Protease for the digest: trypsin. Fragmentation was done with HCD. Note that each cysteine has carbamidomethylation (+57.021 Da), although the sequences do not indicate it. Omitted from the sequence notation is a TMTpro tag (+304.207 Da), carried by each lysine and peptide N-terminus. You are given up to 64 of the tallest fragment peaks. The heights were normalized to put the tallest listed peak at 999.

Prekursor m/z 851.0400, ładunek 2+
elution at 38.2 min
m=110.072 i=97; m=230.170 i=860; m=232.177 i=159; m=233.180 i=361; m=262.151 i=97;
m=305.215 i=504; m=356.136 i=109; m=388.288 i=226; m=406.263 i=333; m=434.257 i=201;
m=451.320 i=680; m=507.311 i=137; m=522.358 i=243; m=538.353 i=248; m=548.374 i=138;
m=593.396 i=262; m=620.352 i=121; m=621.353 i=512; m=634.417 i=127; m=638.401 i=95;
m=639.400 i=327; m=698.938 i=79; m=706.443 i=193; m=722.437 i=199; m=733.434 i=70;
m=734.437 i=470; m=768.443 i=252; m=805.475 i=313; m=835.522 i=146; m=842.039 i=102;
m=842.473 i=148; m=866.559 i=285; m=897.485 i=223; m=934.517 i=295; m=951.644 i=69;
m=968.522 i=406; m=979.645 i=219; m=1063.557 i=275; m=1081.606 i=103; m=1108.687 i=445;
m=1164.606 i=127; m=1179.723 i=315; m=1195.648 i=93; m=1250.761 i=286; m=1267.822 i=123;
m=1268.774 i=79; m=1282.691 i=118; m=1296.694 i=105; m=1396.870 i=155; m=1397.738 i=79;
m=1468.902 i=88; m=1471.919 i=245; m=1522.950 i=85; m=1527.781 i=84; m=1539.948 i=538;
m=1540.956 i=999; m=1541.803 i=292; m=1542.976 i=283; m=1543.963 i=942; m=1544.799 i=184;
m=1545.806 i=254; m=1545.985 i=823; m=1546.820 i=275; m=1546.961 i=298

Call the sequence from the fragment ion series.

Precursor neutral mass is 1700.065 Da (m/z 851.0400, charge state 2+).

y fragments, read from the C-terminus, starting with one water and one proton (19.018):
y1 451.320: +432.302 = K(+304.21)
y2 522.358: +71.038 = A
y3 593.396: +71.038 = A
y4 722.437: +129.041 = E
y5 835.522: +113.085 = L/I
y6 1267.822: +432.300 = K(+304.21)
Delta mass, final y ion to intact peptide (MH+): 433.25 = E with the terminal +304.21

b-ion ladder, read starting at the N-terminus, from a single proton (1.007):
b1 434.257: +433.250 = E with the terminal +304.21
b2 866.559: +432.302 = K(+304.21)
b3 979.645: +113.086 = L/I
b4 1108.687: +129.042 = E
b5 1179.723: +71.036 = A
b6 1250.761: +71.038 = A
Step from the last b ion to MH+ less water: 432.30 = K(+304.21)

The peptide that matches is EKLEAAK, with a calculated mass of 1700.065 Da. The masses do not tell L from I, so that choice is not read from the ladders.

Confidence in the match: 99%
Marked peaks: {"451.320": "y1", "522.358": "y2", "593.396": "y3", "722.437": "y4", "835.522": "y5", "1267.822": "y6", "634.417": "y6++", "434.257": "b1", "866.559": "b2", "979.645": "b3", "1108.687": "b4", "1179.723": "b5", "1250.761": "b6", "406.263": "a1", "951.644": "a3", "842.039": "precursor-H2O++", "305.215": "whole tag"}
Probably co-isolated: TTNIAEETSK/2 at m/z 851.48, with b2 507.311, y2 538.353, b3 621.353, y3 639.400, b4 734.437, y4 768.443, b5 805.475, y5 897.485, b6 934.517, y6 968.522, b7 1063.557, y7 1081.606, b8 1164.606, y8 1195.648, y9 1296.694